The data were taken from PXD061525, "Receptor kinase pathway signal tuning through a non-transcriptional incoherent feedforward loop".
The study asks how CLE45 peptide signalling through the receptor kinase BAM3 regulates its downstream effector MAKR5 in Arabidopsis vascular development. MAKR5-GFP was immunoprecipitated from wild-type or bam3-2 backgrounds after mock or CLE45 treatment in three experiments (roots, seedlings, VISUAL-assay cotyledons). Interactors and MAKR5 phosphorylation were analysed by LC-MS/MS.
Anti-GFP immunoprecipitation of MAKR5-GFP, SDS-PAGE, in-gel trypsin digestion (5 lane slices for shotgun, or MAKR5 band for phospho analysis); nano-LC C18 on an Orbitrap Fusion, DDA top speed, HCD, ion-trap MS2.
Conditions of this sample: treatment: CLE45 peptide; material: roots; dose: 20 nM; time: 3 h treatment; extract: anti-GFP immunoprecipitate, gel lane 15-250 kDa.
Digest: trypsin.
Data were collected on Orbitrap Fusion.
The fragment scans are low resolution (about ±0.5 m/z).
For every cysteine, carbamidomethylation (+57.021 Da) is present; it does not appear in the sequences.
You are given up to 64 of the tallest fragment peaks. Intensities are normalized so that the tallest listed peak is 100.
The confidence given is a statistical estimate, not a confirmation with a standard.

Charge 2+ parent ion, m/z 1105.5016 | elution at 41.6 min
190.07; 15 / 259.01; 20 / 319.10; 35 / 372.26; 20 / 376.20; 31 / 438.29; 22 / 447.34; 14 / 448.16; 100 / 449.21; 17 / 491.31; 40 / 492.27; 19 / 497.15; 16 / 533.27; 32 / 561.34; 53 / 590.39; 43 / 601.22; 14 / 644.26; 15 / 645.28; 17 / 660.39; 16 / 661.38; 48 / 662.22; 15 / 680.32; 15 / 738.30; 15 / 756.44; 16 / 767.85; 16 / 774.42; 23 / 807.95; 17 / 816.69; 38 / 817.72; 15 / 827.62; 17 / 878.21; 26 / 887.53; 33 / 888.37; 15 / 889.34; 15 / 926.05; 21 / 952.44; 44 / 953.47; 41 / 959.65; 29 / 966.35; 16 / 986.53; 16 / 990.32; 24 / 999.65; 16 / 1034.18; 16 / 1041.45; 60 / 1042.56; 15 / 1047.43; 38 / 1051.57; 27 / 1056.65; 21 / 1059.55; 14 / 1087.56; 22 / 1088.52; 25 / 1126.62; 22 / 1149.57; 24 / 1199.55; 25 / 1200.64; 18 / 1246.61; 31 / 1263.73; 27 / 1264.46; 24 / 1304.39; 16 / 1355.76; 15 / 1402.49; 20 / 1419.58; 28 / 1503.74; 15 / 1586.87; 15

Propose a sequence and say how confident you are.
[Acetyl]-M[Oxidation]EEITEGVNNM[Oxidation]NLAVDTQK (confidence 0.99)

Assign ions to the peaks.
  190.07 b1
  319.10 b2
  376.20 y3
  448.16 b3
  449.21 b3 isotope
  491.31 y4
  533.27 a4
  561.34 b4
  590.39 y5
  644.26 b5-H2O
  645.28 b5-NH3
  661.38 y6
  756.44 y7-H2O
  774.42 y7
  1149.57 y10
  1246.61 y11-NH3
  1263.73 y11
  1419.58 b12-NH3 or y13

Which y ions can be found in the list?
y3, y4, y5, y6, y7, y10 and y11.

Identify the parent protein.
Alba DNA/RNA-binding protein (IRP5, Q9LP53), residues 1 to 19.